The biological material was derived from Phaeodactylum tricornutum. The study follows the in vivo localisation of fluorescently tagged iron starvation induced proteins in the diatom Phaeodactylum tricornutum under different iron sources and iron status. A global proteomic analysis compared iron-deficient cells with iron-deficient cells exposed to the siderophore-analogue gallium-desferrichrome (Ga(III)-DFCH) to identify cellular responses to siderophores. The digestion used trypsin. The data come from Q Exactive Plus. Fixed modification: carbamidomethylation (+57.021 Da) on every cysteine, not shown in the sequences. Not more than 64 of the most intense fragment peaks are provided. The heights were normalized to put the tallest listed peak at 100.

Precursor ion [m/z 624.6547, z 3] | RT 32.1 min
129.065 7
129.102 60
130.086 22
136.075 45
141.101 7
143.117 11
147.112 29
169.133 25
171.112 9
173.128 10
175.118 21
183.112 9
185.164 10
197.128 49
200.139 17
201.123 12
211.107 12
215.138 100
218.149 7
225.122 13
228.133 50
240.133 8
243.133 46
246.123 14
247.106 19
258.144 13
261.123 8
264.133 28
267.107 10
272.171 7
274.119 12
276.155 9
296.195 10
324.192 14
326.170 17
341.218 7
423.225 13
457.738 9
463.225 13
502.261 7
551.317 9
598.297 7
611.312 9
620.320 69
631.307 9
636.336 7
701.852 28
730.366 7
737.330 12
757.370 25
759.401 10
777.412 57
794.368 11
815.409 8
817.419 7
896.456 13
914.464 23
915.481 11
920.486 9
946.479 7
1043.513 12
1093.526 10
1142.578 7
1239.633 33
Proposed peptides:
- ELVQYPVEHPEKFEK (99%)
PTMs: none
Calculated mass: 1870.9465 Da
Matched intensity: 75%
Bonds covered: 11 of 14
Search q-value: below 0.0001
Identified fragments: 129.102 = y(1)-18, 130.086 = y(1)-17, 136.075 = imm Y, 147.112 = y(1), 169.133 = int(PV-28), 197.128 = int(PV), 200.139 = int(VQ-28), 215.138 = a(2), 225.122 = b(2)-18, 228.133 = int(VQ), 243.133 = b(2), 258.144 = y(2)-18, 261.123 = int(YP), 267.107 = int(EH), 276.155 = y(2), 324.192 = b(3)-18, 326.170 = int(PVE), 341.218 = int(LVQ), 423.225 = y(3), 457.738 = y(7)^2, 463.225 = int(PVEH), 502.261 = int(PEKF), 551.317 = y(4), 611.312 = y(10)-18^2, 620.320 = y(10)^2, 631.307 = int(PEKFE), 701.852 = y(11)^2, 757.370 = y(12)-17^2, 759.401 = y(6)-18, 777.412 = y(6), 815.409 = y(13)^2, 896.456 = y(7)-18, 914.464 = y(7), 1043.513 = y(8), 1142.578 = y(9), 1239.633 = y(10)